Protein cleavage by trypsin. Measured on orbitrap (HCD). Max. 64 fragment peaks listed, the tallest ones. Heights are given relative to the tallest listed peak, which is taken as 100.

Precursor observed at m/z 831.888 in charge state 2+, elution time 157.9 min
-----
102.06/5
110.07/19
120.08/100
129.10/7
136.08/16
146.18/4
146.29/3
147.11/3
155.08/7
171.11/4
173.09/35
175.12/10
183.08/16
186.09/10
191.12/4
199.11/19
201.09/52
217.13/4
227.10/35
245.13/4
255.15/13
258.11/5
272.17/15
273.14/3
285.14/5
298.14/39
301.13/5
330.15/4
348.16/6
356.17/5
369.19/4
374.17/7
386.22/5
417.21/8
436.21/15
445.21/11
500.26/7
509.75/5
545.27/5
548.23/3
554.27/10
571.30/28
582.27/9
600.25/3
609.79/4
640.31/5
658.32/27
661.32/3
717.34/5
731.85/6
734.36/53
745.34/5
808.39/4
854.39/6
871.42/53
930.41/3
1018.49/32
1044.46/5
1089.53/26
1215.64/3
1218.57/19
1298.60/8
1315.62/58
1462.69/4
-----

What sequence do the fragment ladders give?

With a charge of 2+, the precursor at m/z 831.888 amounts to 1661.761 Da as a neutral molecule.

y-ion ladder, read starting at the C-terminus, from H2O plus a proton (19.018):
y1 175.12: +156.10 = R
y2 272.17: +97.05 = P
y3 386.22: +114.05 = N
y4 500.26: +114.04 = N
y5 571.30: +71.04 = A
y6 734.36: +163.06 = Y
y7 871.42: +137.06 = H
y8 1018.49: +147.07 = F
y9 1089.53: +71.04 = A
y10 1218.57: +129.04 = E
y11 1315.62: +97.05 = P
y12 1462.69: +147.07 = F
Between the last y ion and the whole peptide (MH+): 200.08 = possibly A + E, or C + P (order not shown)

b series, N-terminal end first, starting from the mass of a proton (1.007):
b2 201.09: +200.08 = possibly A + E (order not shown)
b3 348.16: +147.07 = F
b4 445.21: +97.05 = P

Partial sequence: [200.08 Da]FPEAFHYANNPR.

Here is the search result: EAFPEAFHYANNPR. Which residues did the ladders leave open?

200.08: EA, 200.080 by calculation
The peptide's calculated mass is 1661.759 Da.

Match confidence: secure
Assigned peaks: 102.06 a1 | 110.07 imm. H | 120.08 imm. F | 136.08 imm. Y | 173.09 a2 | 175.12 y1 | 183.08 b2-H2O | 186.09 int. AN | 199.11 int. PE-CO | 201.09 b2 | 217.13 int. FP-CO | 227.10 int. PE | 245.13 int. FP | 255.15 y2-NH3 | 272.17 y2 | 273.14 int. HY-CO | 285.14 int. FH | 298.14 int. PEA | 301.13 int. HY | 330.15 b3-H2O | 348.16 b3 | 356.17 int. AFH | 369.19 y3-NH3 | 374.17 int. FPE | 386.22 y3 | 417.21 a4 | 436.21 y7²⁺ | 445.21 b4 | 500.26 y4 | 509.75 y8²⁺ | 545.27 y9²⁺ | 554.27 y5-NH3 | 571.30 y5 | 582.27 int. PEAFH | 609.79 y10²⁺ | 658.32 y11²⁺ | 717.34 y6-NH3 | 731.85 y12²⁺ | 734.36 y6 | 745.34 int. PEAFHY | 854.39 y7-NH3 | 871.42 y7 | 1018.49 y8 | 1089.53 y9 | 1218.57 y10 | 1298.60 y11-NH3 | 1315.62 y11 | 1462.69 y12